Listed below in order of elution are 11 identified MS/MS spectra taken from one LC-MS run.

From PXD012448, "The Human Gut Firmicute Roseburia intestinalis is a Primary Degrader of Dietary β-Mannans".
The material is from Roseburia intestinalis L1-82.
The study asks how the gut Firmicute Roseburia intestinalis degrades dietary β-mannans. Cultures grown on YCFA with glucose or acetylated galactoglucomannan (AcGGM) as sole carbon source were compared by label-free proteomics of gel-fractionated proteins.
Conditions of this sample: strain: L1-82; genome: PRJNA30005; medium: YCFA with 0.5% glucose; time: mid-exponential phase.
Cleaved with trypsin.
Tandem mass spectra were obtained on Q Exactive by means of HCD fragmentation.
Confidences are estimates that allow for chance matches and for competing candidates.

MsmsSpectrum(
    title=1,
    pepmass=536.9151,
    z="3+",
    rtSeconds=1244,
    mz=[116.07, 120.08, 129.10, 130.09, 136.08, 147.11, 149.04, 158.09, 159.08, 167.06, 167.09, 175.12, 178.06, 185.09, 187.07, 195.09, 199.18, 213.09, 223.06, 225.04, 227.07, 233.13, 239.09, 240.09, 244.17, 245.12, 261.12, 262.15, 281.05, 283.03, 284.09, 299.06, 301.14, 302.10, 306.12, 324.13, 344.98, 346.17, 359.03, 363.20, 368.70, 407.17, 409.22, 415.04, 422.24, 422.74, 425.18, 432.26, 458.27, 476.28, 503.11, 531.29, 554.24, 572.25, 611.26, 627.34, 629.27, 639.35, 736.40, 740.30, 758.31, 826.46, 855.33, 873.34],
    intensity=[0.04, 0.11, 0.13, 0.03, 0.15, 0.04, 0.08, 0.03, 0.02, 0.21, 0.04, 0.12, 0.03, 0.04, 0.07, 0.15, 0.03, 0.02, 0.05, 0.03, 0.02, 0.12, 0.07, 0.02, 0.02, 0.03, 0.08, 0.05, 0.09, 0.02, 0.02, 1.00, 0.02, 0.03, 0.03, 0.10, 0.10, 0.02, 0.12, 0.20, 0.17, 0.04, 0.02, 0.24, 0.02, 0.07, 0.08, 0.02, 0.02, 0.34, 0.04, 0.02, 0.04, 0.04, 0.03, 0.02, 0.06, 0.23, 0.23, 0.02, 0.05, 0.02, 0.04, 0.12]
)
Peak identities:
- imm(F), 120.08
- imm(Y), 136.08
- y1-NH3, 158.09
- int(GE-CO), 159.08
- a2, 167.09
- y1, 175.12
- int(DP-CO), 185.09
- int(GE), 187.07
- b2, 195.09
- int(DP), 213.09
- int(PY-CO), 233.13
- y2-NH3, 245.12
- int(PY), 261.12
- y2, 262.15
- int(GED-H2O), 284.09
- int(GED), 302.10
- b3-H2O, 306.12
- b3, 324.13
- y3-NH3, 346.17
- y3, 363.20
- y6^2, 368.70
- b4-H2O, 407.17
- b4, 425.18
- y4-H2O, 458.27
- y4, 476.28
- b5-H2O, 554.24
- b5, 572.25
- b6-H2O, 611.26
- b6, 629.27
- y5, 639.35
- y6, 736.40
- b7-H2O, 740.30
- b7, 758.31
- b8-H2O, 855.33
- b8, 873.34
Likeliest peptide: GHETFGEDPYLTSR
How sure: secure
Alternative assignments: none
Theoretical neutral mass: 1607.7216 Da; Bond coverage: 12 of 13; Precursor neutral mass: 1607.723 Da

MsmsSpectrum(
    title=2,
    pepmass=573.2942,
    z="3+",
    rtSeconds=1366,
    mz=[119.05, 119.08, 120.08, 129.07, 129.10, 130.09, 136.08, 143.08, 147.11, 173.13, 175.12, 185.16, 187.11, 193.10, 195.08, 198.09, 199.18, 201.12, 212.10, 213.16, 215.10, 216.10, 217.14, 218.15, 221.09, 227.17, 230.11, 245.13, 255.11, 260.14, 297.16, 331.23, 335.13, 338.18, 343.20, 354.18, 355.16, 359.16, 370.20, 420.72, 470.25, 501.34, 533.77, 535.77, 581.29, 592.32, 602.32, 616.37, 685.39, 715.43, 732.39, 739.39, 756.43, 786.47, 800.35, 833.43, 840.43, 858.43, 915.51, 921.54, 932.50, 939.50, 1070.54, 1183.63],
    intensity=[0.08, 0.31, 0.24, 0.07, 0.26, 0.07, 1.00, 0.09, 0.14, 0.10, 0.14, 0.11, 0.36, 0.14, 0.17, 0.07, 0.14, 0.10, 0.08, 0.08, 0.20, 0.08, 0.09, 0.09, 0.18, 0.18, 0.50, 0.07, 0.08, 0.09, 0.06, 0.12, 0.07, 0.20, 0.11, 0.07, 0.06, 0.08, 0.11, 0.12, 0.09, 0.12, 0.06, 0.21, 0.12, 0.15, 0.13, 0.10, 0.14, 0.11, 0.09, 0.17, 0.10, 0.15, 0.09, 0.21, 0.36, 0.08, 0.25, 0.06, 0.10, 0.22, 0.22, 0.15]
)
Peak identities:
- imm(Y), 136.08
- y1, 175.12
- a2, 193.10
- b2, 221.09
- b3, 335.13
- int(VTH), 338.18
- y6^2, 370.20
- y7^2, 420.72
- y8^2, 470.25
- y9^2, 535.77
- y10^2, 592.32
- y5, 602.32
- y6, 739.39
- y7, 840.43
- y8, 939.50
- y9, 1070.54
- y10, 1183.63
Likeliest peptide: YGNTVIMVTHNEAIR
How sure: secure
Alternative assignments: none
Theoretical neutral mass: 1716.8617 Da; Bond coverage: 9 of 14; Precursor neutral mass: 1716.861 Da

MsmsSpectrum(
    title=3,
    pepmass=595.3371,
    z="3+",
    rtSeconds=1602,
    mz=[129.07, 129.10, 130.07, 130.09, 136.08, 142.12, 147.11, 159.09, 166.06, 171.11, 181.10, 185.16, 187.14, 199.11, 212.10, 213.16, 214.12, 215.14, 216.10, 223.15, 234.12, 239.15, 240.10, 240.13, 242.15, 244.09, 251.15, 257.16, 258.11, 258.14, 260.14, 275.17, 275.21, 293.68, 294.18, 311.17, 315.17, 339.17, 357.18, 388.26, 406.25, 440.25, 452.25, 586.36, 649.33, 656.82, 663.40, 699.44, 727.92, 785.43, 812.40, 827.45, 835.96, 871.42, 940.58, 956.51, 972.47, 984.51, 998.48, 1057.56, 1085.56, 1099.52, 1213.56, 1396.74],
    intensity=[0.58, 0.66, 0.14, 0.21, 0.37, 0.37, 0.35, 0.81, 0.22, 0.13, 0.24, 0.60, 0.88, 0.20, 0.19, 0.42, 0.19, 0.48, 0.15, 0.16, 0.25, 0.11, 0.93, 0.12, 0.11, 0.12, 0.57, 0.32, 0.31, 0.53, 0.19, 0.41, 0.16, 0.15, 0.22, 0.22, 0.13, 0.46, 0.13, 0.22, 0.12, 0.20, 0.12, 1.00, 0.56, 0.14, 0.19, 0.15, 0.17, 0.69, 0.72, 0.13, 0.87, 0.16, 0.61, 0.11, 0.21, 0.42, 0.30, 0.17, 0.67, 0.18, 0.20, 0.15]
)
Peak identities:
- y1-H2O, 129.10
- y1-NH3, 130.09
- y1, 147.11
- a2, 187.14
- b2, 215.14
- y2-H2O, 257.16
- y2-NH3, 258.14
- y2, 275.17
- y5^2, 293.68
- y3, 388.26
- int(PTIQ), 440.25
- y5, 586.36
- y12^2, 663.40
- y6, 699.44
- y13^2, 727.92
- y14^2, 785.43
- y15-NH3^2, 827.45
- y15^2, 835.96
- a10, 1057.56
- b10, 1085.56
- b13, 1396.74
Likeliest peptide: ITDETRINAALPTIQK
How sure: secure
Alternative assignments: none
Theoretical neutral mass: 1782.9840 Da; Bond coverage: 9 of 15; Precursor neutral mass: 1782.989 Da
Further peaks fit a co-eluting peptide: EQVIVNTWYGGEMKK [z=3] - b2 258.11, y2 275.21, b3 357.18, y3 406.25, y6 649.33, y7 812.40, y8 998.48, y9 1099.52, y10 1213.56

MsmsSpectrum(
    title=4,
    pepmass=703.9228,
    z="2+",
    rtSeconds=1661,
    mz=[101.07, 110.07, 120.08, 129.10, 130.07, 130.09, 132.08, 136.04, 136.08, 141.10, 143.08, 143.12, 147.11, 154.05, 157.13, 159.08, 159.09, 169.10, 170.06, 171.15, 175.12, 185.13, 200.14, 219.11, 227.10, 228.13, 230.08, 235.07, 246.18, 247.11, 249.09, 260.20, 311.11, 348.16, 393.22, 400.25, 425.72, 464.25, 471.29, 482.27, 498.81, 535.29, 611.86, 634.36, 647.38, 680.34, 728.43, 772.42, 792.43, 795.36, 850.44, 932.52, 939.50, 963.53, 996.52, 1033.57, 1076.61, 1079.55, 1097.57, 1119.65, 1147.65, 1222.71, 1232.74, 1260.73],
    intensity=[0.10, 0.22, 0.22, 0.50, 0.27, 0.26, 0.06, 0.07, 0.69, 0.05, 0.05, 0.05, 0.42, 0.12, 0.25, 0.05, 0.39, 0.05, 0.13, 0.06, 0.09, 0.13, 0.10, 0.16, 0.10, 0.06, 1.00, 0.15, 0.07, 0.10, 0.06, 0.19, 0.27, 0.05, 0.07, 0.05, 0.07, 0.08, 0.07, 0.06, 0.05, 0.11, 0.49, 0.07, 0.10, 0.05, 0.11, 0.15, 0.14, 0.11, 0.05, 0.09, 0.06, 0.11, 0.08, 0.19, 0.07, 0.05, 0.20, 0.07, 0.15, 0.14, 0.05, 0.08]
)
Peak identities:
- y1-H2O, 129.10
- y1-NH3, 130.09
- y1, 147.11
- a2, 157.13
- b2, 185.13
- y2, 260.20
- b4-H2O, 393.22
- y9^2, 498.81
- y11^2, 611.86
- y12^2, 647.38
- a11, 1119.65
- b11, 1147.65
- y11, 1222.71
- a12, 1232.74
- b12, 1260.73
Likeliest peptide: LAPELRPEAGLLK
How sure: probable
Alternative assignments: none
Theoretical neutral mass: 1405.8293 Da; Bond coverage: 5 of 12; Precursor neutral mass: 1405.831 Da
Further peaks fit a co-eluting peptide: YM[+15.9949]TGFGTVAAM[+15.9949]VK [z=2] - y2 246.18, b2 311.11, y4 464.25, y5 535.29, y6 634.36, y8 792.43, y9 939.50, y10 996.52, y11 1097.57

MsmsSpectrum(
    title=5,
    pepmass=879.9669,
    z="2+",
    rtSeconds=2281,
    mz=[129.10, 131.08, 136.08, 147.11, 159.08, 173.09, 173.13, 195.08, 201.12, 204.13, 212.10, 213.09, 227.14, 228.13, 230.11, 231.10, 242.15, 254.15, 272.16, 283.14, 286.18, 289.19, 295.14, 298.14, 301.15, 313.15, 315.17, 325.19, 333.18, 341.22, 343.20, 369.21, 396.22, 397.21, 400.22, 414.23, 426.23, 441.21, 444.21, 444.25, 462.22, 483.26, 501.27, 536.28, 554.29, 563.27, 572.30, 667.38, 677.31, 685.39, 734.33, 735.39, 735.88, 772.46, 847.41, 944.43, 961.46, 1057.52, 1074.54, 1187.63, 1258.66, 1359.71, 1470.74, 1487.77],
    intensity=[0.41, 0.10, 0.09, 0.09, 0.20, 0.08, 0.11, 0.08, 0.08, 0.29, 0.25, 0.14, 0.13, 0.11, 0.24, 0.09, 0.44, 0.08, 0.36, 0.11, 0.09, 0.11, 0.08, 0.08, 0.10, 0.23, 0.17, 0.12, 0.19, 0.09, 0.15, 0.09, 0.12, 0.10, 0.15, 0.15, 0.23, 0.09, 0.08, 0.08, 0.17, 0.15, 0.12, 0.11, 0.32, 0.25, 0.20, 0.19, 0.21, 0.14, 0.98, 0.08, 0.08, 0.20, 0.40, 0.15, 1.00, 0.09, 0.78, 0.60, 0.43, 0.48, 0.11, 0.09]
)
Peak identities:
- y1-H2O, 129.10
- a2, 131.08
- y1, 147.11
- b2, 159.08
- int(TA), 173.09
- y2, 204.13
- int(QT-H2O), 212.10
- int(TE-H2O), 213.09
- int(IN), 228.13
- int(QT), 230.11
- int(TE), 231.10
- int(IQ), 242.15
- b3-H2O, 254.15
- b3, 272.16
- int(QTA-H2O), 283.14
- int(TAL), 286.18
- int(QTA), 301.15
- y3-H2O, 315.17
- int(IQT-H2O), 325.19
- y3, 333.18
- int(LIN), 341.22
- int(IQT), 343.20
- b4, 400.22
- int(AIQT), 414.23
- y4-H2O, 444.21
- y4, 462.22
- b5-H2O, 483.26
- b5, 501.27
- b6-H2O, 554.29
- y5, 563.27
- b6, 572.30
- b7-H2O, 667.38
- y6, 677.31
- b7, 685.39
- y7, 734.33
- y14-H2O^2, 735.39
- y14-H2O^2+i, 735.88
- y8, 847.41
- y9-NH3, 944.43
- y9, 961.46
- y10-NH3, 1057.52
- y10, 1074.54
- y11, 1187.63
- y12, 1258.66
- y13, 1359.71
- y14-NH3, 1470.74
- y14, 1487.77
Likeliest peptide: SAIQTALINIGNTEEGK
How sure: secure
Alternative assignments: none
Theoretical neutral mass: 1757.9159 Da; Bond coverage: 15 of 16; Precursor neutral mass: 1757.919 Da

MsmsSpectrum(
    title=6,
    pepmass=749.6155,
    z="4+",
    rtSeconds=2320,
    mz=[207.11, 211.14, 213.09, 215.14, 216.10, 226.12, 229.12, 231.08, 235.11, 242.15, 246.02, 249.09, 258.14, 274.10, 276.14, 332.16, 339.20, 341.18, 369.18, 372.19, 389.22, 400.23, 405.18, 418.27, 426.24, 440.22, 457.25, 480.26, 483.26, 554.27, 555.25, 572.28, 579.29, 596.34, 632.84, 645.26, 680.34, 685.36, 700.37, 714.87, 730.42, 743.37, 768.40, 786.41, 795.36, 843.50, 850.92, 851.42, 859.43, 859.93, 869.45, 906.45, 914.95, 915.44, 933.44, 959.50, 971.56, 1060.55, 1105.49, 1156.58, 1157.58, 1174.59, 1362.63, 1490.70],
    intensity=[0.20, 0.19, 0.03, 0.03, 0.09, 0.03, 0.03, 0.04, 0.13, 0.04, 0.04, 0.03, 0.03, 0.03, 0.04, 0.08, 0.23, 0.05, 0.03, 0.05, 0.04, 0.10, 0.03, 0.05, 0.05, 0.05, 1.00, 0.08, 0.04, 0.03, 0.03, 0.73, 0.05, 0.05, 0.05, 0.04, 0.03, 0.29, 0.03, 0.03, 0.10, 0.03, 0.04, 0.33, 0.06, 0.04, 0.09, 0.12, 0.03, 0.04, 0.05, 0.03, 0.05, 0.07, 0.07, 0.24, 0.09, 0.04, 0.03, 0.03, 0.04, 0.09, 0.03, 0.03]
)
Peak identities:
- a2, 207.11
- int(PI), 211.14
- int(TI), 215.14
- int(QS), 216.10
- int(PQ), 226.12
- int(LD), 229.12
- int(M[+15.9949]T-H2O), 231.08
- b2, 235.11
- int(IQ), 242.15
- int(M[+15.9949]T), 249.09
- int(SGI), 258.14
- int(TGD), 274.10
- b3, 332.16
- int(PIQ), 339.20
- y3, 400.23
- int(SGIM[+15.9949]), 405.18
- int(PIQS), 426.24
- y4-NH3, 440.22
- y4, 457.25
- int(PIQSG), 483.26
- y5-H2O, 554.27
- y5-NH3, 555.25
- y5, 572.28
- int(PIQSGI), 596.34
- y6, 685.36
- y7-H2O, 768.40
- y7, 786.41
- y8-CH4SO, 869.45
- y8-H2O, 915.44
- y8, 933.44
Likeliest peptide: YAPIQSGIM[+15.9949]VTIHAYTGDQM[+15.9949]TLDGPQR
How sure: probable
Alternative assignments: none
Theoretical neutral mass: 2994.4215 Da; Bond coverage: 8 of 26; Precursor neutral mass: 2994.433 Da
Further peaks fit a co-eluting peptide: M[+15.9949]KLIEVIAGVNTPDETVSAIK [z=3] - b2 276.14, b3 389.22, y4 418.27, b6 730.42, b7 843.50, y9 959.50, b9 971.56, y10 1060.55, y11 1174.59

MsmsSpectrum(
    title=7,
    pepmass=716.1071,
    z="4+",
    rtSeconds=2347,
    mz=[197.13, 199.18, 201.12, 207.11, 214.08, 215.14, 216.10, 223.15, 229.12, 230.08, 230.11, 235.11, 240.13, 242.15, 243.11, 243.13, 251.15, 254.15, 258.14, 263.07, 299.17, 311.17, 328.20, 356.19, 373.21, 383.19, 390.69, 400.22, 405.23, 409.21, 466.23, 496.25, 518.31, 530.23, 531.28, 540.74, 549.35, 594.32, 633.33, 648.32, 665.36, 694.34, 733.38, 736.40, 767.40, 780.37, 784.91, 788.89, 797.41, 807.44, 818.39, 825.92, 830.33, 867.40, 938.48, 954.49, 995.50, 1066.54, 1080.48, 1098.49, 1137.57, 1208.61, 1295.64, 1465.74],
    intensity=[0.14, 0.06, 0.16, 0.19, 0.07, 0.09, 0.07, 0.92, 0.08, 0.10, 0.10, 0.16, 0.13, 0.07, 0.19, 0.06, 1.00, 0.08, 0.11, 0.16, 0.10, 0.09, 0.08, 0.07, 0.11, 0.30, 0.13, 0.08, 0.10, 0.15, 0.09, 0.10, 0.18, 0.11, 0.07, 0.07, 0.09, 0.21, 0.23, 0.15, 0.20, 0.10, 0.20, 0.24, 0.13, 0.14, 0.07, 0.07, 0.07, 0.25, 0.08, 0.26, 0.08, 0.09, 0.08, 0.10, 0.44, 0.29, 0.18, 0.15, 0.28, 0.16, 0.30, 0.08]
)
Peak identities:
- int(SL), 201.12
- a2, 223.15
- int(ID), 229.12
- int(SAA), 230.11
- int(GSL-H2O), 240.13
- int(GQG), 243.11
- b2, 251.15
- int(GSL), 258.14
- int(DM[+15.9949]), 263.07
- int(LGQ), 299.17
- int(AAGK), 328.20
- int(LGQG), 356.19
- int(PGID), 383.19
- b7^2, 390.69
- b4, 405.23
- y3, 409.21
- b5, 518.31
- int(PGIDM[+15.9949]), 530.23
- b11-H2O^2, 540.74
- y5, 594.32
- b6, 633.33
- y14^2, 648.32
- y6, 665.36
- y16^2, 733.38
- y7, 736.40
- b7, 780.37
- y17-NH3^2, 788.89
- y17^2, 797.41
- y8, 807.44
- y18^2, 825.92
- b8, 867.40
- y9, 938.48
- y21^2, 954.49
- y10, 995.50
- y11, 1066.54
- b11-H2O, 1080.48
- b11, 1098.49
- y12, 1137.57
- y13, 1208.61
- y14, 1295.64
- y16, 1465.74
Likeliest peptide: HIPGIDM[+15.9949]SSGSLGQGLSAAAGMAAAGKFDK
How sure: secure
Alternative assignments: none
Theoretical neutral mass: 2860.3848 Da; Bond coverage: 22 of 29; Precursor neutral mass: 2860.399 Da

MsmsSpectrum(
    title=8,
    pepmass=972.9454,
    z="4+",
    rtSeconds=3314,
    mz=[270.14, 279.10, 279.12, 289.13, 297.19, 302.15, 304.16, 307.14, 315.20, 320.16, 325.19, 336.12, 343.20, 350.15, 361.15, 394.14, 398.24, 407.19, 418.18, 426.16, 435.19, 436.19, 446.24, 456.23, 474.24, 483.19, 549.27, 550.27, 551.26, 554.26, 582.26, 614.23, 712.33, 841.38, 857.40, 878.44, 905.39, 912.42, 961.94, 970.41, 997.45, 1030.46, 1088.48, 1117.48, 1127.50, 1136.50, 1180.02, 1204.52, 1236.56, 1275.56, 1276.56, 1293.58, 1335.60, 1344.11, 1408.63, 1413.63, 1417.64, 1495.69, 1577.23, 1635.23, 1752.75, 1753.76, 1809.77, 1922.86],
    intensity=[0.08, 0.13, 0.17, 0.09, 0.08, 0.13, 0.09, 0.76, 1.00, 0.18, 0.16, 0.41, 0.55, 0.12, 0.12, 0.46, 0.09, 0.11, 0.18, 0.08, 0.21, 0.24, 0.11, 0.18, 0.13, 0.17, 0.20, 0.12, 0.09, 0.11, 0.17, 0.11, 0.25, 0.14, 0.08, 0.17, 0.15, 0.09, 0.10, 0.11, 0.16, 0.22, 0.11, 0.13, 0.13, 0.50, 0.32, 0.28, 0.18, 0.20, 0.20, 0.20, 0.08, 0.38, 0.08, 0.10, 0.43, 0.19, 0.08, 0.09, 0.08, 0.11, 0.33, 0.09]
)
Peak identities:
- int(DY), 279.10
- int(MF), 279.12
- y2-H2O, 289.13
- int(GIM), 302.15
- int(GVF), 304.16
- y2, 307.14
- a4, 315.20
- int(YGV), 320.16
- b4-H2O, 325.19
- int(DYG), 336.12
- b4, 343.20
- int(PDH), 350.15
- int(MFD), 394.14
- y3-H2O, 418.18
- int(FDY), 426.16
- int(DYGV), 435.19
- y3, 436.19
- a5, 446.24
- b5-H2O, 456.23
- b5, 474.24
- int(FDYG), 483.19
- y4, 549.27
- y5, 712.33
- y6, 841.38
- y15^2, 905.39
- y16^2, 961.94
- y26^3, 997.45
- y17^2, 1030.46
- y8, 1117.48
- y19-H2O^2, 1127.50
- y19^2, 1136.50
- y20^2, 1180.02
- y9, 1204.52
- y21^2, 1236.56
- y10, 1275.56
- y10+i, 1276.56
- y22^2, 1293.58
- y23-NH3^2, 1335.60
- y23^2, 1344.11
- y24-H2O^2, 1408.63
- b13, 1417.64
- y26^2, 1495.69
- y27^2, 1577.23
- y14, 1752.75
- y14+i, 1753.76
- y15, 1809.77
- y16, 1922.86
Likeliest peptide: TAGIMFDYGVFTNLSPDHIGPNEHASFEEYLEC[+57.0215]K
How sure: secure
Alternative assignments: none
Theoretical neutral mass: 3887.7447 Da; Bond coverage: 21 of 33; Precursor neutral mass: 3887.752 Da

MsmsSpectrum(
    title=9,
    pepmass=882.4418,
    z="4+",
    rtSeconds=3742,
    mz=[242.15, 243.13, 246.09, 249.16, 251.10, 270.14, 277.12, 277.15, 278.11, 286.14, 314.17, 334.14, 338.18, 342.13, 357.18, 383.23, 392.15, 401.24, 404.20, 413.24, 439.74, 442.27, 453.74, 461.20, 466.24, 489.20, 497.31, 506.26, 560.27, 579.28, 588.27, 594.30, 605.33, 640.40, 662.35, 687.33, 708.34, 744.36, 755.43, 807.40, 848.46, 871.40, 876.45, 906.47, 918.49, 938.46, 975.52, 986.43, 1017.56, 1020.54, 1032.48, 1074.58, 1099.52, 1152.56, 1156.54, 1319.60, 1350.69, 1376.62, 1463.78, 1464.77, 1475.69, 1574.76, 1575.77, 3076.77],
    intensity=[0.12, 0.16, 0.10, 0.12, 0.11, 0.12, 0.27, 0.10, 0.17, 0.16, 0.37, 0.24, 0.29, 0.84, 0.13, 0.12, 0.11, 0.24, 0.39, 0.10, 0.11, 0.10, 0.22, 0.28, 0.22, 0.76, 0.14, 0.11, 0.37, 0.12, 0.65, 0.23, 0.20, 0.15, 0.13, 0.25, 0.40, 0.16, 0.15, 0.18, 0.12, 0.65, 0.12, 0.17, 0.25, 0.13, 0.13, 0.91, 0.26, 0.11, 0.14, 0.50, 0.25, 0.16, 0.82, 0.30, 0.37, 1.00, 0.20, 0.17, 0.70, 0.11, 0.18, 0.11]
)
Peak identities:
- int(EI), 243.13
- int(FE), 277.12
- int(YN), 278.11
- int(GLD), 286.14
- b3, 314.17
- int(GFE), 334.14
- y2, 338.18
- int(PDE), 342.13
- int(DEF), 392.15
- b4, 413.24
- int(VDVK), 442.27
- y3, 466.24
- int(PDEF), 489.20
- int(KVDY), 506.26
- int(PDEFV), 588.27
- y4, 594.30
- b6, 640.40
- int(PDEFVV), 687.33
- y5, 708.34
- b7, 755.43
- y6, 871.40
- b8, 918.49
- y7, 986.43
- b9, 1017.56
- b10, 1074.58
- y8, 1099.52
- y9, 1156.54
- y10, 1319.60
- b12, 1350.69
- y11, 1376.62
- b13, 1463.78
- y12, 1475.69
- y13, 1574.76
- y13+i, 1575.77
Likeliest peptide: VVDVKVDYVGFEIPDEFVVGYGLDYNQQYR with an M+1 precursor
How sure: probable
Alternative assignments: none
Theoretical neutral mass: 3524.7140 Da; Bond coverage: 21 of 29; Precursor neutral mass: 3525.738 Da (M+1 peak)

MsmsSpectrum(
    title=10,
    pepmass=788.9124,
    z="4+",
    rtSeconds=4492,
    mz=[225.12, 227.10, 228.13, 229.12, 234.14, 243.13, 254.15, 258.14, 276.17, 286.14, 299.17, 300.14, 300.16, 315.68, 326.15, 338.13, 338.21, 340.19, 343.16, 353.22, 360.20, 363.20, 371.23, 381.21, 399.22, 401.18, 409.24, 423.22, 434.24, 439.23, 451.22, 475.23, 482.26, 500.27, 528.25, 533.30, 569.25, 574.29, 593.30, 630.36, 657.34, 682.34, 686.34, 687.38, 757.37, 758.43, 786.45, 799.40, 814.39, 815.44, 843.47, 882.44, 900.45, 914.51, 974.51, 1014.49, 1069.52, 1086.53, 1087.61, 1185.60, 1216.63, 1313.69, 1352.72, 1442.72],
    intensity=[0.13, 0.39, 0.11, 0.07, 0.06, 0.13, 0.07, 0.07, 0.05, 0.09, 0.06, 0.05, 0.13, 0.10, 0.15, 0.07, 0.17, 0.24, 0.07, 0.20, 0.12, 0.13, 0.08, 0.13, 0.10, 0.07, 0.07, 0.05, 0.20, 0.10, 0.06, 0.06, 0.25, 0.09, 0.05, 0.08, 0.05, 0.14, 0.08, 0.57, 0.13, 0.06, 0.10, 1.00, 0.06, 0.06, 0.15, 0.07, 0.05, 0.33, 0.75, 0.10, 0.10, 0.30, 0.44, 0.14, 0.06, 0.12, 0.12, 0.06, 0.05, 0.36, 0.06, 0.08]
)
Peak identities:
- b2-H2O, 225.12
- int(EP), 227.10
- int(VAG), 228.13
- int(VE), 229.12
- b2, 243.13
- int(VGP), 254.15
- int(GVT), 258.14
- y2, 276.17
- int(GVE), 286.14
- int(VAGA), 299.17
- int(PMA), 300.14
- b3, 300.16
- y6^2, 315.68
- int(PEI), 340.19
- int(GGVE), 343.16
- int(VGPV), 353.22
- y3, 363.20
- a4, 371.23
- b4-H2O, 381.21
- b4, 399.22
- int(TPMA), 401.18
- y4, 434.24
- b5-H2O, 482.26
- b5, 500.27
- int(PEIMG), 528.25
- y5, 533.30
- y6, 630.36
- y13^2, 657.34
- y7, 687.38
- y8, 786.45
- b8, 799.40
- y9, 843.47
- b9-H2O, 882.44
- b9, 900.45
- y10, 974.51
- b10, 1086.53
- b11, 1185.60
- y12, 1216.63
- y13, 1313.69
- y14, 1442.72
Likeliest peptide: ELGVTPMATWVAGALGGVEPEIMGVGPVASTR
How sure: secure
Alternative assignments: none
Theoretical neutral mass: 3151.6046 Da; Bond coverage: 20 of 31; Precursor neutral mass: 3151.620 Da

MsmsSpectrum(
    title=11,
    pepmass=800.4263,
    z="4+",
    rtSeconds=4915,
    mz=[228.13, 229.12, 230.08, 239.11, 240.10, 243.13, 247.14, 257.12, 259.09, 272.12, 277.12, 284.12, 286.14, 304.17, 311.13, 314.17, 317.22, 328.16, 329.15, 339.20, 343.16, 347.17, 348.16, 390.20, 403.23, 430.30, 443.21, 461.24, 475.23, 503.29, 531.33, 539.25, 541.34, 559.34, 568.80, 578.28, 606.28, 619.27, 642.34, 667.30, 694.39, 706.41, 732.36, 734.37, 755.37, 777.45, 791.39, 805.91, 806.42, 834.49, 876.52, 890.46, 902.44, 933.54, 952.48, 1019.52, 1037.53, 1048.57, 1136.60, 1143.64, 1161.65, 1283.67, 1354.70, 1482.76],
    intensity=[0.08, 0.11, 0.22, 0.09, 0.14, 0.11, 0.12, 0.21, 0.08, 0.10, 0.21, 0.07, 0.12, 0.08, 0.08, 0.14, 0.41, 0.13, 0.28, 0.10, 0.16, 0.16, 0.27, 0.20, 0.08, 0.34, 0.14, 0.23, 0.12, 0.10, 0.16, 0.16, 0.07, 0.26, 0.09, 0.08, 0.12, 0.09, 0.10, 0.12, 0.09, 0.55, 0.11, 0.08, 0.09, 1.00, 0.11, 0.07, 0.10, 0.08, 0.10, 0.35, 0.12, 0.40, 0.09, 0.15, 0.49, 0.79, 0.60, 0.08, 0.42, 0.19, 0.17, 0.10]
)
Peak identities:
- int(QV), 228.13
- int(LD), 229.12
- int(DN), 230.08
- int(LE), 243.13
- int(VF), 247.14
- int(QQ), 257.12
- int(EE), 259.09
- int(DGV), 272.12
- int(FE), 277.12
- int(LDG), 286.14
- int(GVF), 304.17
- b3, 314.17
- y3, 317.22
- int(AQQ), 328.16
- int(VDN), 329.15
- int(QVD), 343.16
- int(FAQ), 347.17
- int(AFE), 348.16
- int(FEL), 390.20
- int(GVFV), 403.23
- y4, 430.30
- b4, 443.21
- int(AFEL), 461.24
- int(FAQQ), 475.23
- y5-H2O, 541.34
- y5, 559.34
- b10^2, 568.80
- a5, 578.28
- b5, 606.28
- b11^2, 642.34
- y6, 706.41
- b6, 734.37
- y7, 777.45
- b7, 791.39
- b14^2, 805.91
- b14^2+i, 806.42
- y8, 876.52
- b8, 890.46
- y9, 933.54
- b18^2, 1019.52
- b9, 1037.53
- y10, 1048.57
- b10, 1136.60
- y11-H2O, 1143.64
- y11, 1161.65
- b11, 1283.67
- b12, 1354.70
- b13, 1482.76
Likeliest peptide: ALEEYKGVFVFAQQVDNVLDGVAFELLGK
How sure: secure
Alternative assignments: none
Theoretical neutral mass: 3197.6649 Da; Bond coverage: 21 of 28; Precursor neutral mass: 3197.676 Da